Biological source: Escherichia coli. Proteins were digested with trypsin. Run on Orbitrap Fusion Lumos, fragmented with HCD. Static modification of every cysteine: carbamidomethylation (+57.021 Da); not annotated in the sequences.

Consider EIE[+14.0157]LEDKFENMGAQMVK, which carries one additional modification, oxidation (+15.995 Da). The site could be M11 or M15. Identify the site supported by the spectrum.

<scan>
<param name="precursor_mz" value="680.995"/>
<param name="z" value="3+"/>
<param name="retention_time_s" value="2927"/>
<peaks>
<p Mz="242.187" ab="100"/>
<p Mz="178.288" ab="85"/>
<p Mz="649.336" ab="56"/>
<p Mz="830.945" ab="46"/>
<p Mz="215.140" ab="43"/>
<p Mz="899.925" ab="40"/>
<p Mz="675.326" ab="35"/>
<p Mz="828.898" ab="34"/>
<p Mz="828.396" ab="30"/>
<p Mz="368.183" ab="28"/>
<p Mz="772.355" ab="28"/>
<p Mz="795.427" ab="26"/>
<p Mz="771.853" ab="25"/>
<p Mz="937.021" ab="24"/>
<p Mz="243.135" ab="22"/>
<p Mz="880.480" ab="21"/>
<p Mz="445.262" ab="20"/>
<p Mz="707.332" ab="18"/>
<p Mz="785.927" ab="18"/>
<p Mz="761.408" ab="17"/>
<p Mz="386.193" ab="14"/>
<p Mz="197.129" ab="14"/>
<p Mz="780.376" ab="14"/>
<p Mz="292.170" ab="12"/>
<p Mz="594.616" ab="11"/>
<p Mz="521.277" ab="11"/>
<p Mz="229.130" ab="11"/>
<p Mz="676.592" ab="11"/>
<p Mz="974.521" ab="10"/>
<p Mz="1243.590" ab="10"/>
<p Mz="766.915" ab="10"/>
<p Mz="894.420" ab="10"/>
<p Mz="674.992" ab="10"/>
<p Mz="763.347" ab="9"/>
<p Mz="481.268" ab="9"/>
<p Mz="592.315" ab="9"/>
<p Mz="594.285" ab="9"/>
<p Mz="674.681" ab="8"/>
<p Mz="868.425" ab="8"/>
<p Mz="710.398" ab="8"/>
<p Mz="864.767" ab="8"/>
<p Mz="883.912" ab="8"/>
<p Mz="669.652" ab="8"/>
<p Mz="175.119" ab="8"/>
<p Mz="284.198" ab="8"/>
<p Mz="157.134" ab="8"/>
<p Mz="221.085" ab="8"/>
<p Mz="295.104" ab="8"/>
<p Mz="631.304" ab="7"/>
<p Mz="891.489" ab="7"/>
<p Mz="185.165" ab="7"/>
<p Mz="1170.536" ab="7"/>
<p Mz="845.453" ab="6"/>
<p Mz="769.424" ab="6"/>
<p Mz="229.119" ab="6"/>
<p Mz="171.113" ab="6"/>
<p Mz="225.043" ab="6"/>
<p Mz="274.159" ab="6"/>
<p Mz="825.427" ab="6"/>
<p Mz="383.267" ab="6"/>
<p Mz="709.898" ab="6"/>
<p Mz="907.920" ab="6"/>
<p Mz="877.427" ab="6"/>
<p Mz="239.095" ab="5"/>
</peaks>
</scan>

With the modification at M15, the peptide reads EIE[+14.0157]LEDKFENMGAQM[+15.9949]VK. Putting the modification on M15 matches y4 at 521.277, y5 at 592.315 and y6 at 649.336; putting it on M11 does not.

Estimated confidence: 0.90
Interpreted peaks:
mz,ion
215.140,a2
243.135,b2
368.183,b3-H2O
386.193,b3
481.268,b4-H2O
521.277,y4
592.315,y5
631.304,b10++
649.336,y6
674.992,precursor-H2O+++
707.332,y12++
763.347,y7-NH3
771.853,y13++
772.355,y13++ 13C
780.376,y7
828.396,y14++
828.898,y14++ 13C
894.420,y8
899.925,y15++
1170.536,y10
1243.590,b10-H2O